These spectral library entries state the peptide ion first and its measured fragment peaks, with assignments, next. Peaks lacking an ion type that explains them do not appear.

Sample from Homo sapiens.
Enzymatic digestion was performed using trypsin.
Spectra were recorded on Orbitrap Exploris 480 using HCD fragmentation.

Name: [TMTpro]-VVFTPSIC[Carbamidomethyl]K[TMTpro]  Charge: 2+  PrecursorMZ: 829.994
120.081 43 immonium F
167.081 15 int(PS-H2O)
185.092 39 int(PS)
199.108 21 int(TP)
219.149 21 int(VF-CO)
247.144 31 int(VF)
280.166 28 int(PSI-H2O)
298.176 26 int(PSI)
305.214 382 tag ion
348.192 24 int(VFT)
376.288 440 a1
404.283 999 b1
451.320 230 y1
458.207 29 int(PSIC[Carbamidomethyl])
475.356 65 a2
503.351 574 b2
611.350 388 y2
622.424 119 a3
650.419 408 b3
723.473 87 a4
724.433 98 y3
733.457 69 b4-H2O
751.467 366 b4
811.468 67 y4
890.507 31 y5-H2O
908.519 716 y5
917.542 38 b6-H2O
935.552 79 b6
1009.567 162 y6
1020.644 26 a7
1030.627 23 b7-H2O
1048.637 32 b7
1156.637 102 y7
1255.704 82 y8
P(correct): 99%

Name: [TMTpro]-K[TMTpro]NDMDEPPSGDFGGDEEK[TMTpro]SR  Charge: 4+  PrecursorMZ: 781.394
112.087 118 immonium R-NH3
120.081 180 immonium F
175.119 418 y1
262.151 90 y2
305.214 300 tag ion
347.730 81 y3(2+)
357.140 125 int(PSGD)
369.262 129 b1(2+)
426.284 76 b2(2+)
454.193 321 int(PPSGD)
476.772 388 y5(2+)
483.797 670 b3(2+)
549.316 88 b4(2+)
591.309 76 y8(2+)
594.625 105 y14(3+)
606.830 854 b5(2+)
664.842 660 y9(2+)
671.352 729 b6(2+)
694.454 110 y3
719.877 191 b7(2+)
750.866 102 y11(2+)
794.382 176 y12(2+)
823.496 92 y4
842.908 459 y13(2+)
882.928 121 y14-NH3(2+)
891.435 999 y14(2+)
897.945 111 b11(2+)
946.952 208 y15-H2O(2+)
952.538 229 y5
955.961 75 y15(2+)
983.485 111 b19(3+)
1078.993 80 y17(2+)
1124.584 81 y7
1181.606 183 y8
1212.659 126 b5
1328.678 268 y9
1341.696 182 b6
1500.731 96 y11
1587.753 104 y12
1684.809 248 y13
1781.864 240 y14
P(correct): 99%

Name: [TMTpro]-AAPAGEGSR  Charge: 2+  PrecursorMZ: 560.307
112.087 272 immonium R-NH3
157.108 47 y1-H2O
158.092 450 y1-NH3
175.119 999 y1
226.119 112 int(PAG)
244.092 44 int(GEG)
245.125 115 y2-NH3
262.152 48 y2
302.146 156 y3-NH3
305.214 291 tag ion
319.172 756 y3
348.256 207 a1
355.161 169 int(PAGE)
376.252 445 b1
412.182 63 int(PAGEG)
419.293 71 a2
447.289 647 b2
488.210 74 y5-NH3
505.238 44 y5
551.300 54 p-H2O(2+)
615.378 127 b4
656.300 363 y7-NH3
672.401 160 b5
673.326 460 y7
727.336 127 y8-NH3
744.363 278 y8
801.442 84 b6
P(correct): 99%

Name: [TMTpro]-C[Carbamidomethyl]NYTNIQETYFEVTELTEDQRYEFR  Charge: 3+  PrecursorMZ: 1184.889
112.087 132 immonium R-NH3
120.081 202 immonium F
136.076 468 immonium Y
158.092 118 y1-NH3
175.119 618 y1
213.087 67 int(ET-H2O)
216.098 87 int(TN)
231.098 59 int(ET)
237.124 59 int(YT-CO)
242.150 81 int(IQ)
258.109 125 int(QE)
265.118 71 int(YT)
277.118 110 int(FE)
283.144 62 int(YF-CO)
305.161 85 y2-NH3
305.214 123 tag ion
311.139 56 int(YF)
322.187 963 y2
341.146 148 int(QET-H2O)
359.156 52 int(QET)
437.250 115 a1
440.725 102 y6-H2O(2+)
441.216 87 y6-NH3(2+)
449.730 999 y6(2+)
465.245 261 b1
507.244 94 y7(2+)
551.293 60 a2
577.273 146 int(QRYE)
579.288 362 b2
614.293 245 y4
678.831 132 y10(2+)
714.357 193 a3
724.342 80 b3-H2O
742.352 573 b3
825.389 60 b4-H2O
843.401 404 b4
880.442 83 y6-H2O
881.427 399 y6-NH3
898.453 692 y6
929.447 72 a5
939.433 52 b5-H2O
940.422 61 b5-NH3
957.442 733 b5
981.470 49 y15(2+)
996.456 129 y7-NH3
1013.481 100 y7
1042.533 82 a6
1070.527 513 b6
1113.524 136 y17(2+)
1125.500 81 y8-NH3
1179.220 49 p-NH3(3+)
1198.585 148 b7
1226.545 153 y9-NH3
1233.564 53 y19-NH3(2+)
1242.073 53 y19(2+)
1298.618 50 y20(2+)
1327.626 96 b8
1339.630 128 y10-NH3
1406.159 74 y22(2+)
1410.662 50 b9-H2O
1428.676 53 b9
1468.671 74 y11-NH3
1544.717 64 y24(2+)
1569.721 161 y12-NH3
1668.778 125 y13-NH3
1689.761 52 b24(2+)
1690.263 125 b24(2+) M+1
1797.834 52 y14-NH3
P(correct): 99%